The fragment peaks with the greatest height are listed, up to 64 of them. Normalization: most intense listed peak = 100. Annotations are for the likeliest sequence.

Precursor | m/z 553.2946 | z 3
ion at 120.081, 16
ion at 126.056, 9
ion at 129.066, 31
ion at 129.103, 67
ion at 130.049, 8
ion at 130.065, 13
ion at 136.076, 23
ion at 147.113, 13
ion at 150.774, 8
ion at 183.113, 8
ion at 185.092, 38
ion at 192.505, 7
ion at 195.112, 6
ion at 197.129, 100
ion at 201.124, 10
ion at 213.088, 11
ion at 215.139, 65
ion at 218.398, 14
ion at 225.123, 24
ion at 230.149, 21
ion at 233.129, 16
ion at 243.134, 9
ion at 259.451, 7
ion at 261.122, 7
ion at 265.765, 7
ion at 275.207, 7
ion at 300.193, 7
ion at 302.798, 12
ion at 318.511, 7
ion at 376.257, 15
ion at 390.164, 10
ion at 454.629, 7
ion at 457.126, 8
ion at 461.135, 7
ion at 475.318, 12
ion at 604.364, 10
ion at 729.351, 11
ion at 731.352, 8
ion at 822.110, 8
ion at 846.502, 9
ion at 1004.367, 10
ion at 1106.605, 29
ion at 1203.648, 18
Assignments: y1 +K = 147.11 | y2 +K = 275.21 | y3 +T = 376.26 | y4 +V = 475.32 | y5 +E = 604.36 | y7 +EL = 846.50 | y9 +PY = 1106.61 | y10 +P = 1203.65 | b2 +EI = 243.13 | y1-H2O = 129.10 | b2-H2O = 225.12 | a2 = 215.14 | PYE internal = 390.16 | imm Y = 136.08
Top candidate: EIDPPPYELEVTKK
Confidence: 0.99
Alternative assignments: nothing close
Modified residues: none
Molecular formula: C76H120N16O25
Theoretical neutral mass: 1656.8611 Da
Matched intensity: 43%
Bond coverage: 9 of 13
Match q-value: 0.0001
Measured neutral mass: 1656.862 Da
Cleavage: one end was not made by the enzyme
Order taken from the database: E1-I2, D3-P4, P6-Y7, E8-L9

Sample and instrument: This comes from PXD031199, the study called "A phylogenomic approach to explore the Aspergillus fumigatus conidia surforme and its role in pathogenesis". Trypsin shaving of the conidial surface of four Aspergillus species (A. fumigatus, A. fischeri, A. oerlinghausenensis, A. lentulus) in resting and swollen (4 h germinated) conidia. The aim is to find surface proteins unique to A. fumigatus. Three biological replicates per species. Sample conditions: material: conidial surface peptides (trypsin shaving); medium: potato dextrose agar. Proteolysis: trypsin. MS/MS acquired on Q Exactive HF.